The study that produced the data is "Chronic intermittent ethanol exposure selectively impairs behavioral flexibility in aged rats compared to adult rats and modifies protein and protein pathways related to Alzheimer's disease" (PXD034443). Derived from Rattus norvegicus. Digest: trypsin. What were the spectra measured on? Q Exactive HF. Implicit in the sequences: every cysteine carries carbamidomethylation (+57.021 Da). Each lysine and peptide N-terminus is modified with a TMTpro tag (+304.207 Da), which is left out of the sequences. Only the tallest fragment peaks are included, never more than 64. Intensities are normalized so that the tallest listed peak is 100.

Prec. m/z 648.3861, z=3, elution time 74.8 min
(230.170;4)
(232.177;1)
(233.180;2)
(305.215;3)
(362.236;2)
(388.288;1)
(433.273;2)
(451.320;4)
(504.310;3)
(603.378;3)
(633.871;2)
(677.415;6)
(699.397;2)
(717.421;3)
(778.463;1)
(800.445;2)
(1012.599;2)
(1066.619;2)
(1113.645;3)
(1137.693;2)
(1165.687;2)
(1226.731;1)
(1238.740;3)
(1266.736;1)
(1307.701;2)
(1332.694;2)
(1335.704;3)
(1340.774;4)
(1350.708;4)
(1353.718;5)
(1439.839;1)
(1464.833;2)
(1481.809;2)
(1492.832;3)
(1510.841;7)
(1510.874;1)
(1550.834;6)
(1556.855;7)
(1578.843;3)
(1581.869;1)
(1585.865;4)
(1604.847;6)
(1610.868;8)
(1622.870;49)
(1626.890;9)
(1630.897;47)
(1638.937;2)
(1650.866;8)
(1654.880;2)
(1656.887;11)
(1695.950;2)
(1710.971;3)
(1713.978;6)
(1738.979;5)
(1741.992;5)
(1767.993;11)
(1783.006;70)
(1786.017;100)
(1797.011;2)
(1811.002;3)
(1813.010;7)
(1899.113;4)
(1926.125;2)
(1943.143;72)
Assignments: none
Peptide matches: none found
Neutral mass: 1942.136 Da